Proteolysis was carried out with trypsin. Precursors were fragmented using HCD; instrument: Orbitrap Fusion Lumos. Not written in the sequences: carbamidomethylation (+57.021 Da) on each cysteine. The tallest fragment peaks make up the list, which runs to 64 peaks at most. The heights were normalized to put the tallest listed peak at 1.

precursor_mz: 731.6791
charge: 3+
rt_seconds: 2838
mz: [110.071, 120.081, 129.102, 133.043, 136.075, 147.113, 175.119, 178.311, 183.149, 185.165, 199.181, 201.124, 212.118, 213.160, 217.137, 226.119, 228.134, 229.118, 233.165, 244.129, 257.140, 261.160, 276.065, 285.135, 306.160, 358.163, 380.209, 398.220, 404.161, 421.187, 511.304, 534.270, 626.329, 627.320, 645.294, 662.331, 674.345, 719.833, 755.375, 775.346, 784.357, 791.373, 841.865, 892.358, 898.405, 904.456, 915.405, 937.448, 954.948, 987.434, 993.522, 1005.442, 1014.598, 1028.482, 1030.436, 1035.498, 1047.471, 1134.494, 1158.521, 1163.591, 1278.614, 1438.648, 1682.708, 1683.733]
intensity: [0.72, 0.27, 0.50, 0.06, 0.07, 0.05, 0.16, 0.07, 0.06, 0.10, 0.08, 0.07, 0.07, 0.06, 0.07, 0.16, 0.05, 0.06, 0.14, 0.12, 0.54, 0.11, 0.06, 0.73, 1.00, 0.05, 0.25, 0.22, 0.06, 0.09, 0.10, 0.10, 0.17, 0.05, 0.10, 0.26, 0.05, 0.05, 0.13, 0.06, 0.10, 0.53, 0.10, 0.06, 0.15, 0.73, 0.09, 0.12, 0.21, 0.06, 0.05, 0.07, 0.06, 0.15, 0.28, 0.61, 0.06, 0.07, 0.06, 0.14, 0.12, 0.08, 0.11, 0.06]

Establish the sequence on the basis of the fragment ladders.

With m/z 731.6791 and charge 3+, the precursor has a neutral mass of 2192.015 Da.

y series, C-terminal end first, starting from the mass of water plus a proton (19.018):
y1 175.119: +156.101 = R
y2 306.160: +131.041 = M
y3 421.187: +115.027 = D
y4 534.270: +113.083 = L/I
y5 662.331: +128.061 = Q
y6 791.373: +129.042 = E
y7 904.456: +113.083 = L/I
y8 1035.498: +131.042 = M
y9 1163.591: +128.093 = K
y10 1278.614: +115.023 = D
y11 1438.648: +160.034 = C(+57.02)
y13 1682.708: +244.060 = possibly D + E
From the final y ion to the whole peptide (MH+): 510.31 = a gap of unknown composition

Series: b; read from: N-terminus; start: a proton (1.007):
b2 285.135: +284.128 = possibly F + H
b3 398.220: +113.085 = L/I
b4 511.304: +113.084 = L/I
b5 626.329: +115.025 = D
b6 755.375: +129.046 = E
b7 915.405: +160.030 = C(+57.02)
b8 1030.436: +115.031 = D
b9 1158.521: +128.085 = K

What the steps support is (284.128 Da)LLDECDKMLEQLDMR; they leave the rest open. L = Leu or Ile.

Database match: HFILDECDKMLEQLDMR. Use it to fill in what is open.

Gap 284.128 -> HF (284.127)
Whole peptide: calculated 2192.006 Da, measured 2192.015.

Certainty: 99%
Matched peaks:
- immonium H, 110.071
- immonium F, 120.081
- immonium C(cam), 133.043
- y1, 175.119
- internal LD-CO, 201.124
- internal LD, 229.118
- internal FI-CO, 233.165
- internal DK, 244.129
- a2, 257.140
- internal FI, 261.160
- internal CD, 276.065
- b2, 285.135
- y2, 306.160
- internal LDE, 358.163
- b3-H2O, 380.209
- b3, 398.220
- y3-NH3, 404.161
- y3, 421.187
- b4, 511.304
- y4, 534.270
- b5, 626.329
- b10(2+), 645.294
- y5, 662.331
- y11(2+), 719.833
- b6, 755.375
- y12-H2O(2+), 775.346
- y12(2+), 784.357
- y6, 791.373
- y13(2+), 841.865
- y14(2+), 898.405
- y7, 904.456
- b7, 915.405
- y15(2+), 954.948
- y16(2+), 1028.482
- b8, 1030.436
- y8, 1035.498
- b9, 1158.521
- y9, 1163.591
- y10, 1278.614
- y11, 1438.648
- y13, 1682.708